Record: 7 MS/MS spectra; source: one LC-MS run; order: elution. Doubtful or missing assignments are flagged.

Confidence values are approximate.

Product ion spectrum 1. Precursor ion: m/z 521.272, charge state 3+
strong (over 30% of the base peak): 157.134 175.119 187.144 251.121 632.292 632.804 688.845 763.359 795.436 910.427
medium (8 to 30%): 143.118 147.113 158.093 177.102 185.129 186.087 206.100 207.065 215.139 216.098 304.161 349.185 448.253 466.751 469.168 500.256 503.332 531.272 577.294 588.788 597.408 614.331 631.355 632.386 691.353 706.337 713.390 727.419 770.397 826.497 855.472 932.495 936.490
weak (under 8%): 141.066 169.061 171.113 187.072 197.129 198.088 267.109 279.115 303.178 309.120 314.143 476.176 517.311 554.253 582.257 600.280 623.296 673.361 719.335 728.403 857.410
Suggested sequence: ALISDEHYESLKR isolated at M+1 (confident, 99%)
Backbone bonds with an ion: 7 of 12; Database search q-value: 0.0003; Order not fixed by the main ion series: A1-L2, I3-S4, Y8-E9, S10-K12
Peak identities:
ion	m/z
y1	175.12
y4	503.33
y6	795.44
y7	932.50
y7(2+)	466.75
y8(2+)	531.27
y9(2+)	588.79
y11(2+)	688.85
b2	185.13
y1-17	158.09
y10-18(2+)	623.30
a2	157.13
internal SDEH	469.17

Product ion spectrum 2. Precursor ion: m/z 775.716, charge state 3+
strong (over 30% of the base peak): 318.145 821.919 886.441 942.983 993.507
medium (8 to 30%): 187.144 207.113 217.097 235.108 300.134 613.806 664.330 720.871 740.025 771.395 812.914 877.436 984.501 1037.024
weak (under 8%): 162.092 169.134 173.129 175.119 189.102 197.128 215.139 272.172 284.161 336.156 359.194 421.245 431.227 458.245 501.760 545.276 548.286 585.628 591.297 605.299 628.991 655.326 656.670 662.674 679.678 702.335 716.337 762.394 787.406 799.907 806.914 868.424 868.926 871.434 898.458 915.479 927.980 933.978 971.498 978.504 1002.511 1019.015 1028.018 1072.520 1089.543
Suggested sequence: FSTIETTLTH(cam)SSPMSYGRPR (unlikely, 25%); FSTIETTLTHSSPM(cam)SYGRPR (unlikely, 5%); FSTIE(cam)TTLTHSSPMSYGRPR (unlikely, 5%)
Peak identities (top candidate):
ion	m/z
y1	175.12
y2	272.17
y19(2+)	1089.54
b2	235.11
b3	336.16
y6-18(2+)	359.19
y18-18(2+)	1037.02
b2-18	217.10
b3-18	318.15
b4-18	431.23
a2	207.11

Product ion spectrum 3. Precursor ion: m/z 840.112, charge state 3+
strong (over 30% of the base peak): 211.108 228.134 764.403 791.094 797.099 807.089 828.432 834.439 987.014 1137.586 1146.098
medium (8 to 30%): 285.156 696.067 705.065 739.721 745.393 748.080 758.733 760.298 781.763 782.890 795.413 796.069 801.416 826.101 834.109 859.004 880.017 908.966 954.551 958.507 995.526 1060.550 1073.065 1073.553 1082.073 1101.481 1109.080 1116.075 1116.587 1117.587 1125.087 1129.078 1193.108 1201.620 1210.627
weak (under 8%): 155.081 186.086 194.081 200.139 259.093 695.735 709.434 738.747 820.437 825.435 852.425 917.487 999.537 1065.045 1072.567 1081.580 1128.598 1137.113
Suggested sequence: VQGPFGVIRPPLRGQRPQEEEE (probable, 90%)
Backbone bonds with an ion: 8 of 21; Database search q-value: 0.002; Termini: one end was not made by the enzyme; Order not fixed by the main ion series: P4-F5, G6-V7, I8-R9, P10-R13, G14-R16, P17-E22
Peak identities:
ion	m/z
y6	760.30
y9	1101.48
y13(2+)	782.89
y15(2+)	917.49
y17(2+)	995.53
y19(2+)	1117.59
y19(3+)	745.39
y20(2+)	1146.10
y20(3+)	764.40
y21(3+)	807.09
b2	228.13
b3	285.16
b9	954.55
b16(2+)	880.02
y2-18	259.09
y14-17(2+)	852.43
y15-17(2+)	908.97
y16-17(2+)	958.51
y17-17(2+)	987.01
y18-17(2+)	1060.55
y19-17(2+)	1109.08
y20-17(2+)	1137.59
y21-17(2+)	1201.62
b2-17	211.11
a2	200.14
prec-18(3+)	834.11
prec-17(3+)	834.44
internal GP	155.08
internal QG	186.09

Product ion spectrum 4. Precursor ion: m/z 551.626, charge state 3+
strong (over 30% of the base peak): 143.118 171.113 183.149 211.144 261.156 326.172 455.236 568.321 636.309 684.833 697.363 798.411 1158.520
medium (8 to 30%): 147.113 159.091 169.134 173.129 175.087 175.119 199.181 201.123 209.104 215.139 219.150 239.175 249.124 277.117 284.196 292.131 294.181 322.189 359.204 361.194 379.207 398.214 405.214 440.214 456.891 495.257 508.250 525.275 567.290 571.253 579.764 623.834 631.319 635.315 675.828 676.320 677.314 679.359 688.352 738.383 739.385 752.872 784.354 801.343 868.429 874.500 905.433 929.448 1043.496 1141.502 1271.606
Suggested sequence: GLLPLDNMTEIGHNK isolated at M+1 (confident, 99%)
Backbone bonds with an ion: 13 of 14; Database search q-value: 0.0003; Order not fixed by the main ion series: G1-L2
Peak identities:
ion	m/z
y1	147.11
y2	261.16
y3	398.21
y4	455.24
y5	568.32
y6	697.36
y7	798.41
y8	929.45
y9	1043.50
y10	1158.52
y10(2+)	579.76
y11	1271.61
y11(2+)	636.31
y12(2+)	684.83
y12(3+)	456.89
b2	171.11
b3	284.20
y6-18	679.36
y10-17	1141.50
y10-17(2+)	571.25
y12-18(2+)	675.83
y12-17(2+)	676.32
a2	143.12
internal LP-28	183.15
internal LP	211.14
internal PLD	326.17
internal PLDN	440.21

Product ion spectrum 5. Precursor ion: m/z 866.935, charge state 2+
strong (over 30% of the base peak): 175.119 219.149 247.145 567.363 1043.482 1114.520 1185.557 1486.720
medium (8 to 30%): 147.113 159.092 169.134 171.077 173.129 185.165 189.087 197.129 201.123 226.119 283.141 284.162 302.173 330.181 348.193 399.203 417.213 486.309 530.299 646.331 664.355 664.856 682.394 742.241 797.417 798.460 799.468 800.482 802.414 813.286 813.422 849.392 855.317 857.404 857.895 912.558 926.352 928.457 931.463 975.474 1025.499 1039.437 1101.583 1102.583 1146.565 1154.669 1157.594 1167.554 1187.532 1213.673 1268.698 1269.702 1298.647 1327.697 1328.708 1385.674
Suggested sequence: FVTSLAADMDDH(cam)ILK (likely, 70%)
Peak identities:
ion	m/z
y1	147.11
y4	567.36
y5	682.39
y6	797.42
y7	928.46
y8	1043.48
y9	1114.52
y10	1185.56
y11	1298.65
y12	1385.67
y13	1486.72
b2	247.15
b3	348.19
y10-18	1167.55
b3-18	330.18
b4-18	417.21
b5-18	530.30
a2	219.15
internal TS-18	171.08
internal VT-28	173.13
internal TS	189.09
internal VT	201.12
internal TSL-18	284.16
internal TSL	302.17

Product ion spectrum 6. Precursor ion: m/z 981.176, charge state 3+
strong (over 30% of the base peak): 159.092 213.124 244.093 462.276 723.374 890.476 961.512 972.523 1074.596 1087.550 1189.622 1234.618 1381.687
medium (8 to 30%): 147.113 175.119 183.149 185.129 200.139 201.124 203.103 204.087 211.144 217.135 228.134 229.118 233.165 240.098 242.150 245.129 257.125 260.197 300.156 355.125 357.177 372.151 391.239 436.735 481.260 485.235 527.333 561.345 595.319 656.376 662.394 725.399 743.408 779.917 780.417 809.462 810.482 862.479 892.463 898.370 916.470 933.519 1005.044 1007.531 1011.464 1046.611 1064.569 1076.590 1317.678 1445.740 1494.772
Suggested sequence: TRGIVESFAIDQQLFFDYFTVAMIK isolated at M+2 (confident, 99%)
Backbone bonds with an ion: 20 of 24; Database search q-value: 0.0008; Order not fixed by the main ion series: T1-V5
Peak identities:
ion	m/z
y1	147.11
y2	260.20
y3	391.24
y4	462.28
y5	561.35
y6	662.39
y7	809.46
y8	972.52
y9	1087.55
y10	1234.62
y11	1381.69
y12	1494.77
b5	527.33
b6	656.38
b7	743.41
b8	890.48
b9	961.51
b9(2+)	481.26
b10	1074.60
b11	1189.62
b11(2+)	595.32
b12	1317.68
b13	1445.74
b13(2+)	723.37
b14(2+)	779.92
b7-18	725.40
b8-18(2+)	436.74
a8	862.48
a9	933.52
internal AI	185.13
internal TV	201.12
internal VE	229.12
internal QL	242.15
internal DQ	244.09
internal QQ	257.13
internal AID	300.16
internal IDQ	357.18
internal DQQ	372.15
internal IDQQ	485.24
b14(2+) isotope	780.42

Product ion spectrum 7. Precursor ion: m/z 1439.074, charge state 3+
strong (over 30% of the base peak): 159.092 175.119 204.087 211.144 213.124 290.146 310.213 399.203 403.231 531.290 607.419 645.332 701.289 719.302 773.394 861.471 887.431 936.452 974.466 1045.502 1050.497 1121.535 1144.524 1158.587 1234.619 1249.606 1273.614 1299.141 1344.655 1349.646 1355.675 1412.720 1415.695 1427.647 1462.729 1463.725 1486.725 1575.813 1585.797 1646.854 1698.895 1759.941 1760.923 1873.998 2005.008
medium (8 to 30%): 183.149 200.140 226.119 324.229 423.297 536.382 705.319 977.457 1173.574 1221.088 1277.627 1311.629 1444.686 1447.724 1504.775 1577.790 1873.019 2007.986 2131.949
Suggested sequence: GDVFANTPGSAHWIYNSGEQPLVIIALLDIANYQNQLDR isolated at M+2 (probable, 90%)
Backbone bonds with an ion: 18 of 38; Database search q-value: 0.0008; Order not fixed by the main ion series: G1-T7, P8-Q20, P21-V23
Peak identities:
ion	m/z
y1	175.12
y2	290.15
y3	403.23
y4	531.29
y5	645.33
y6	773.39
y7	936.45
y8	1050.50
y9	1121.54
y10	1234.62
y11	1349.65
y12	1462.73
y13	1575.81
y14	1646.85
y15	1759.94
y16	1873.02
b7	705.32
b20	2131.95
b23(2+)	1221.09
b24(2+)	1277.63
internal PL-28	183.15
internal PL	211.14
internal QP	226.12
internal PLV	310.21
internal PLVI	423.30
internal PLVII	536.38
internal PLVIIA	607.42
immonium W	159.09
y12 isotope	1463.73

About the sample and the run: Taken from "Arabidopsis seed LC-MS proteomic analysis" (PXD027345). The sample under study is from Arabidopsis thaliana. Freeze-dried seeds extracted in Tris/sucrose/KCl/MgCl2 buffer with cycloheximide and chloramphenicol; chloroform/methanol precipitation; tryptic digest; Oasis HLB SPE cleanup; nanoAcquity 2-D UPLC coupled to Q Exactive HF. Recorded for this sample: strain: Columbia-0; material: germinating seeds; genotype: wild type; extract: total protein, chloroform/methanol precipitation, tryptic digest. Cleavage enzyme: trypsin. Instrument: Q Exactive HF, HCD.